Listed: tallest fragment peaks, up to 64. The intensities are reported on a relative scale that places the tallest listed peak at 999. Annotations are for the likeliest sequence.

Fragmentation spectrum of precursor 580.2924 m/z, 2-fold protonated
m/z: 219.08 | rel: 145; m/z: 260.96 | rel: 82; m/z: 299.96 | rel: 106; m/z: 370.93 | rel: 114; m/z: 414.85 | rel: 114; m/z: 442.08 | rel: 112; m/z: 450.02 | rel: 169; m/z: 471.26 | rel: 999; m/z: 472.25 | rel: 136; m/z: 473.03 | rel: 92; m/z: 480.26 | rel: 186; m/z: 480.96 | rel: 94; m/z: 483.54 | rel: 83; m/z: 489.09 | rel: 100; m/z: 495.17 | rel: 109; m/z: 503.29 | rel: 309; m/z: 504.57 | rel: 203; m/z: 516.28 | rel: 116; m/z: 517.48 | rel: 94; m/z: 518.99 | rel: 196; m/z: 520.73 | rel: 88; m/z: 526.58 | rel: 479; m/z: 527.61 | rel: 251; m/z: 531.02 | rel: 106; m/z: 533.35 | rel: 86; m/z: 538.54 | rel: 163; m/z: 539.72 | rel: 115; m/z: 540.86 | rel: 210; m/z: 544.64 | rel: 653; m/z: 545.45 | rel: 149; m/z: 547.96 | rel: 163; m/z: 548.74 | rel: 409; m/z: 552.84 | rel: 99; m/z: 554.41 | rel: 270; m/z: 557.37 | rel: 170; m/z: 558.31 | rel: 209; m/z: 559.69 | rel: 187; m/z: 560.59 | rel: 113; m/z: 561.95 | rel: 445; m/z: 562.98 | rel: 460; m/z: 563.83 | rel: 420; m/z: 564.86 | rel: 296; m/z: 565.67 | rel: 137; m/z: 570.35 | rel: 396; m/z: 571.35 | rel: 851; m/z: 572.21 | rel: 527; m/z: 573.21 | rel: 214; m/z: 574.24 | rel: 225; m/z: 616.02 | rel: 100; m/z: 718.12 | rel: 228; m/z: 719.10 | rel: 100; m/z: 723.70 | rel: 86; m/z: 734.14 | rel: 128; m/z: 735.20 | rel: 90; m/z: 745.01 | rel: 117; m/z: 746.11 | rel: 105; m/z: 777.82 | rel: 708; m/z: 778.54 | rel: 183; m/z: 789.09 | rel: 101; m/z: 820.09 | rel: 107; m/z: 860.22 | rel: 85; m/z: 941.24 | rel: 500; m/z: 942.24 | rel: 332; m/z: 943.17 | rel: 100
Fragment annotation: y5 at 503.29 | y9 at 941.24 | y9^2 at 471.26 | b2 +M(ox)A at 219.08 | precursor-H2O^2 at 571.35 | y9 M+1 at 942.24
Peptide call: M(ox)APVELNQGGK
Match confidence: 0.95
Chemical formula: C48H82N14O17S | Calculated mass: 1158.5703 Da | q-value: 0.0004 | Order taken from the database: M1-A2, P3-L6, N7-K11

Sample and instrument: The enzyme used for digestion was trypsin. Precursor fragmentation: CID. The fragment scans are low resolution (about ±0.5 m/z).